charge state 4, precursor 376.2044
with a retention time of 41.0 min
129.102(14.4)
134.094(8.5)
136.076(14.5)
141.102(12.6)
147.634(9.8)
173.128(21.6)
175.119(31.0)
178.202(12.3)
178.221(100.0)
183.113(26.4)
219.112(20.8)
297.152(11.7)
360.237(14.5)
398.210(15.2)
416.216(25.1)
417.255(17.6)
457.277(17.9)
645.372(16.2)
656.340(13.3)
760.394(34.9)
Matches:
1) KGTEVQVDDIK(+114.04)R	0.90
Mods: a diglycine remnant of ubiquitin on K11; Molecular formula: C62H108N20O23; Monoisotopic mass: 1500.7896 Da; Intensity explained: 32%; Backbone bonds with an ion: 5 of 11; Observed mass: 1500.788 Da
Assigned peaks:
y1: 175.119
y2: 417.255
y4: 645.372
y5: 760.394
b4: 416.216
b4-H2O: 398.210

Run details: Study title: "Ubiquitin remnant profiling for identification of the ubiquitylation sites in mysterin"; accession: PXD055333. The sample was taken from Homo sapiens. Experimental condition: strain: HEK293T; material: cells; extract: K-ε-GG ubiquitin remnant peptide enrichment. The proteins underwent trypsin digestion. Setup: Orbitrap Fusion Lumos, HCD.